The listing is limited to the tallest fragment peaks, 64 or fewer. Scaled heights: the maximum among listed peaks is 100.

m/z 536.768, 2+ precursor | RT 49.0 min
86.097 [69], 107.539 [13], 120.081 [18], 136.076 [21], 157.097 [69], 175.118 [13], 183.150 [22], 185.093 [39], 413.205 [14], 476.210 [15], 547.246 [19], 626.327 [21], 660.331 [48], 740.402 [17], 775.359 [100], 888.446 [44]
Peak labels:
* 175.12 = y1+ +R
* 476.21 = y4+ +DEG
* 547.25 = y5+ +A
* 660.33 = y6+ +L
* 775.36 = y7+ +D
* 888.45 = y8+ +I
* 185.09 = b2+ +SP
* 413.21 = b4+ +ID
* 157.10 = a2+
* 86.10 = imm L/I
Top candidate: SPIDLADEGR (very high)
Modifications: none
Bonds covered: 6 of 9
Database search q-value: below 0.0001
Order not fixed by the main ion series: S1-P2, D7-G9

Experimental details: Species sampled: Microbacterium sp. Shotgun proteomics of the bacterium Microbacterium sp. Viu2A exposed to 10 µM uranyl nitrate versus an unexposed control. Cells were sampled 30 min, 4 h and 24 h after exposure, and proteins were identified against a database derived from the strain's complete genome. Sample details: strain: Viu2A. For digestion, trypsin was used. Spectra were acquired on Q Exactive HF.